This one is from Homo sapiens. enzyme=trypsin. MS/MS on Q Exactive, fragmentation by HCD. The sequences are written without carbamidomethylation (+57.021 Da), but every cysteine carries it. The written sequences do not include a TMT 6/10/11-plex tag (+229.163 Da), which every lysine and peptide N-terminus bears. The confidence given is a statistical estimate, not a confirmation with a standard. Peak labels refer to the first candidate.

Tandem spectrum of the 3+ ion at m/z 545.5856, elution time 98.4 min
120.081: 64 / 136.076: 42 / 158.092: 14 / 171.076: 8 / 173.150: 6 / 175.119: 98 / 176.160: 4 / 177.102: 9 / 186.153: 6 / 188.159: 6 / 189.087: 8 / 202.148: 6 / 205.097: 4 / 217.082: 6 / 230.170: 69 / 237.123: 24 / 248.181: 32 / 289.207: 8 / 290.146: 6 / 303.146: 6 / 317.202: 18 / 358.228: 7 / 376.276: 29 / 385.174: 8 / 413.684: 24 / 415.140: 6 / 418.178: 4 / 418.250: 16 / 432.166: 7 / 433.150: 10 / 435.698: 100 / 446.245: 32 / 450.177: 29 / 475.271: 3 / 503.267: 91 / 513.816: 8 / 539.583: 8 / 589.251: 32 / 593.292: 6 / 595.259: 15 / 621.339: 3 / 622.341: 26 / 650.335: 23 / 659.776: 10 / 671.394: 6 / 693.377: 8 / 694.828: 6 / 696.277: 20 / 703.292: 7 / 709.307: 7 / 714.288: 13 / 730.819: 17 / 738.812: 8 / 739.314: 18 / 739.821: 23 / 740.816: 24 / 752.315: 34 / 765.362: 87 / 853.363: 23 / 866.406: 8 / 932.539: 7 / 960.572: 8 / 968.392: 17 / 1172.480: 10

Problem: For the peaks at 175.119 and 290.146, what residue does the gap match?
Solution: The gap amounts to 115.027; the matching residue is aspartate (D) at residue mass 115.027.

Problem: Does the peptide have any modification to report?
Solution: No reportable modification.

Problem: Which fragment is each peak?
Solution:
  175.119 y_1
  290.146 y_2
  450.177 y_3
  385.174 y_5 2+
  435.698 y_6 2+
  595.259 y_9 2+
  659.776 y_10 2+
  317.202 b_1
  446.245 b_2
  503.267 b_3
  650.335 b_4
  765.362 b_5
  866.406 b_6
  593.292 b_8 2+
  730.819 b_10 2+
  158.092 y_1-NH3
  432.166 y_3-H2O
  433.150 y_3-NH3
  217.082 y_3-NH3 2+
  589.251 y_4-NH3
  752.315 y_5-NH3
  853.363 y_6-NH3
  968.392 y_7-NH3
  1172.480 y_9-NH3
  289.207 a_1
  418.250 a_2
  475.271 a_3
  622.341 a_4
  539.583 p-H2O 3+
  177.102 internal GF-CO
  205.097 internal GF
  120.081 imm. F
  136.076 imm. Y
  230.170 tag ion

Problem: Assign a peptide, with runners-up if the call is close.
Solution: SEGFDTYRCDR (high, 99%)

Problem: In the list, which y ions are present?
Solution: y1, y2, y3, y5, y6, y9 and y10.

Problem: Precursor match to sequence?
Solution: Theoretical m/z 545.5859; mass error -0.5 ppm.

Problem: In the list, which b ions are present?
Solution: b1, b2, b3, b4, b5, b6, b8 and b10.

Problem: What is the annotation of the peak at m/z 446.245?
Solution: For m/z 446.245, the assignment is b_2: the first 2 residues (SE), charge 1+.